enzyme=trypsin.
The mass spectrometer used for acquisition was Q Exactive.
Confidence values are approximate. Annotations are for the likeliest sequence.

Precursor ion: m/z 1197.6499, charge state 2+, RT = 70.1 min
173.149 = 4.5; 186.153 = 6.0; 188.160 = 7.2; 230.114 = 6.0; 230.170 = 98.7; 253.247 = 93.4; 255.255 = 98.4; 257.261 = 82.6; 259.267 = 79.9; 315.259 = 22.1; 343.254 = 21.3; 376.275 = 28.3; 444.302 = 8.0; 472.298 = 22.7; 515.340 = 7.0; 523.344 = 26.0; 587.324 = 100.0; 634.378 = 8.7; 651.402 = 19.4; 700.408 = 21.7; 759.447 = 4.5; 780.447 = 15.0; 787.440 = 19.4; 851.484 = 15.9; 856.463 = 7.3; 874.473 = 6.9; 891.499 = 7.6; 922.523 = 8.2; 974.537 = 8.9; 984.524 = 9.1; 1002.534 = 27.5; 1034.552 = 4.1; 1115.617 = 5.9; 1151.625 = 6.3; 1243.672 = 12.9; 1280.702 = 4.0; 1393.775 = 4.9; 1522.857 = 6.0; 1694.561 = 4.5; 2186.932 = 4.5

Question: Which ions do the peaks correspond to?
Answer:
587.32	b3
230.17	tag ion
376.28	y1
1002.53	b7
523.34	y2
472.30	b2
315.26	a1
700.41	b4
343.25	b1
787.44	b5
651.40	y3
851.48	y5
780.45	y4
1243.67	b9
984.52	b7-H2O
974.54	a7
634.38	y3-NH3
922.52	y6
444.30	a2
856.46	b6-H2O
874.47	b6
1151.63	y8
230.11	internal-QT
1115.62	b8
759.45	a5

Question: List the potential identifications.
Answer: [TMT6plex]-IEDLSSQLQTQAAEQFK[TMT6plex]
Certainty: confident

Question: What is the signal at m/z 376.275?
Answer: m/z 376.275 corresponds to y1, i.e. the last residue (K), charge 1+.

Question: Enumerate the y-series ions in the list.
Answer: y1, y2, y3, y4, y5, y6 and y8.

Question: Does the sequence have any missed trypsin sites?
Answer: No missed sites.